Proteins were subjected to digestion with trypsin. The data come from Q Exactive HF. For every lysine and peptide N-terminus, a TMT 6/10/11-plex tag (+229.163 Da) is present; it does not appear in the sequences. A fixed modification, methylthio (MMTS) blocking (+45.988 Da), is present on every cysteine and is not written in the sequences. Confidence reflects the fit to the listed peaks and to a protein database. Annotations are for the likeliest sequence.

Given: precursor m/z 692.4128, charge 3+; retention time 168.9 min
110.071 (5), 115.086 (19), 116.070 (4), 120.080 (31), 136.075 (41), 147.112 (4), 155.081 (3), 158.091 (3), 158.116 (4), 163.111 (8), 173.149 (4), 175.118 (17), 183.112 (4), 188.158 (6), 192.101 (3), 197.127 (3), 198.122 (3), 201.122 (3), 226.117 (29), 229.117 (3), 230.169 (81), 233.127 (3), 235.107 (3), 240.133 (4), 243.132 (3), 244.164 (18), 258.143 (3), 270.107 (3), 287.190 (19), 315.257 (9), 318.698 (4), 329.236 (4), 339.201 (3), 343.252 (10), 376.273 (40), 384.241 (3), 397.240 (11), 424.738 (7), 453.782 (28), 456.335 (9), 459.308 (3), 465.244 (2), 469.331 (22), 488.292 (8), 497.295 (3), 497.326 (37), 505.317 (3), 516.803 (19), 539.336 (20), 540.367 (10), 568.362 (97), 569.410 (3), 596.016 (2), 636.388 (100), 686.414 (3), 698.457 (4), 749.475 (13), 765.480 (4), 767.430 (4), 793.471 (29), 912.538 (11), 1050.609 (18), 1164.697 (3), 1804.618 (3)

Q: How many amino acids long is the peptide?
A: Its length is 15 residues.

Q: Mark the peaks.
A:
376.273  y1
539.336  y2
636.388  y3
318.698  y3^2+
749.475  y4
912.538  y5
287.190  b1
384.241  b2
497.326  b3
568.362  b4
793.471  b6
1050.609  b9
469.331  a3
540.367  a4
765.480  a6
686.414  parent-H2O^3+
183.112  int. IS-H2O
198.122  int. PQ-CO
201.122  int. IS
226.117  int. PQ
240.133  int. ISG-H2O
258.143  int. ISG
339.201  int. PQI
136.075  immonium Y
230.169  intact tag

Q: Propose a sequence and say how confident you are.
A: GPLAPQISGLYLPYK
Posterior probability: 0.99
Close rivals: none in contention

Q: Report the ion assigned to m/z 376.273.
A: For m/z 376.273, the assignment is y1: the last residue (K), charge 1+.

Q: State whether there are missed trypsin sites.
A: None.

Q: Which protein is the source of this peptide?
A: 5'-nucleotidase (Nt5e, P21588, Rattus norvegicus), residues 150 to 164.

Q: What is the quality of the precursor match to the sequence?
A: Theoretical m/z = 692.4150, thus error = -3.2 ppm.